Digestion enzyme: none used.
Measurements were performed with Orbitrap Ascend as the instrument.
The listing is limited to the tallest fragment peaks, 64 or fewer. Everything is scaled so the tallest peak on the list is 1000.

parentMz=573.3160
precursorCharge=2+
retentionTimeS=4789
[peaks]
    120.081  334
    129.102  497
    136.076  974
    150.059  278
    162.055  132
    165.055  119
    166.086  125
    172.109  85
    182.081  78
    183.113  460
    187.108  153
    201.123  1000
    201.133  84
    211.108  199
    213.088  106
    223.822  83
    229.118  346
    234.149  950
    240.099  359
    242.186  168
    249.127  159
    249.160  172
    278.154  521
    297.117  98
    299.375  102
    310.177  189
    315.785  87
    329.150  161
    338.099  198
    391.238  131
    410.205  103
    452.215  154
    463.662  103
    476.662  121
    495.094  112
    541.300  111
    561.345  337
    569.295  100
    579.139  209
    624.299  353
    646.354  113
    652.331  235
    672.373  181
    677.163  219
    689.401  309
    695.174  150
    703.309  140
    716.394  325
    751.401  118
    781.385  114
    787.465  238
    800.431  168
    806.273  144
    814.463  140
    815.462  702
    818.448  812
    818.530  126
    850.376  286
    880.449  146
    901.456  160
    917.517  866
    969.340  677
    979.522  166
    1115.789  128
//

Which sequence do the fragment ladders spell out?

With a charge of 2+, the precursor at m/z 573.3160 amounts to 1144.617 Da as a neutral molecule.

y series read C-terminus first; origin at water plus a proton (19.018):
y1 150.059: +131.041 = M
y2 278.154: +128.095 = K
y3 391.238: +113.084 = L/I
y5 561.345: +170.107 = a gap that fits A + V, or G + L/I (order open)
y6 689.401: +128.056 = Q
y7 818.448: +129.047 = E
y8 917.517: +99.069 = V
The last y ion falls 228.11 short of MH+, which corresponds to a gap that fits D + L/I, or E + V, or M + P (order open)

From these steps alone: {228.11}VEQ{170.107}LKM. Any L could be I.

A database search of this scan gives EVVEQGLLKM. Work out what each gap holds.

228.11 Da is EV, whose residues add up to 228.111.
170.107 Da is GL, whose residues add up to 170.106.
Peptide mass: 1144.616 Da (calculated).

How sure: confident, 99%
What each peak is:
  150.059 y1
  278.154 y2
  391.238 y3
  561.345 y5
  689.401 y6
  818.448 y7
  917.517 y8
  229.118 b2
  672.373 y6-NH3
  800.431 y7-H2O
  211.108 b2-H2O
  310.177 b3-H2O
  624.299 b6-H2O
  201.123 a2